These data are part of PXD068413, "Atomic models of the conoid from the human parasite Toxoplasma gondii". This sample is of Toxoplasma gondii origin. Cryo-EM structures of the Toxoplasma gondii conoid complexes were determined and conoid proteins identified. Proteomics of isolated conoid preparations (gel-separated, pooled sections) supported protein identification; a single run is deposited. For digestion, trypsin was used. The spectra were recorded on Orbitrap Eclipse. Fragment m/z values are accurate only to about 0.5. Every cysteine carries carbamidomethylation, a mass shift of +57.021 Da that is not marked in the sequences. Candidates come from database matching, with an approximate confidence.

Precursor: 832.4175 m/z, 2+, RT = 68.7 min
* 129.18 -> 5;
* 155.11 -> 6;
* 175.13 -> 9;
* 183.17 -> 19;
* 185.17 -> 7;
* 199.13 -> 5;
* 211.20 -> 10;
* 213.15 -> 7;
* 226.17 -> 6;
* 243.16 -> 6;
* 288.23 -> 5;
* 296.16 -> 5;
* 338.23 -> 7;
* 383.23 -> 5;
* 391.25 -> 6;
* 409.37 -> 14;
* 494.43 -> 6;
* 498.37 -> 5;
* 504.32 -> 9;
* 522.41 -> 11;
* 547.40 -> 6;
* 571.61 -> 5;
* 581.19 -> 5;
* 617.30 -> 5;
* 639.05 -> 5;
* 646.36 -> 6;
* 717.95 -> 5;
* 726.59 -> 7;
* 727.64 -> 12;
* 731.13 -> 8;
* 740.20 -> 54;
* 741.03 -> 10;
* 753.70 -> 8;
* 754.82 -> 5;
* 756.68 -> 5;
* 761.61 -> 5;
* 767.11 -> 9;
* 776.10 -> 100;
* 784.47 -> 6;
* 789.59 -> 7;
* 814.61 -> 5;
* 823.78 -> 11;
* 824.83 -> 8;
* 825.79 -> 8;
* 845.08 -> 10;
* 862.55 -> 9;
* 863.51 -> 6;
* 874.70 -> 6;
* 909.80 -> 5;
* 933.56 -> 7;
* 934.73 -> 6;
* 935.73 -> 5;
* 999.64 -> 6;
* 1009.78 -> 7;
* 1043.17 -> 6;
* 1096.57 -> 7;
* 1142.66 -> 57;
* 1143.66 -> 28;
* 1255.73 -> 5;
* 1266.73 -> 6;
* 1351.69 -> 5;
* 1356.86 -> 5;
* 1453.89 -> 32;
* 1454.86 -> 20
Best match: LPPTLPFNAQSCYR
P(correct): 0.99
Other candidates: none
Bonds covered: 9 of 13; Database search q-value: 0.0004; Measured neutral mass: 1662.820 Da
Marked peaks: 175.13 y1 | 183.17 a2 | 211.20 b2 | 338.23 y2 | 391.25 b4-18 | 409.37 b4 | 494.43 a5 | 498.37 y3 | 504.32 b5-18 | 522.41 b5 | 727.64 y12^2 | 767.11 y13-18^2 | 776.10 y13^2 | 784.47 y6 | 823.78 precursor-18^2 | 862.55 b8-18 | 933.56 b9-18 | 1142.66 y9 | 1143.66 y9 iso1 | 1255.73 y10 | 1356.86 y11 | 1453.89 y12 | 1454.86 y12 iso1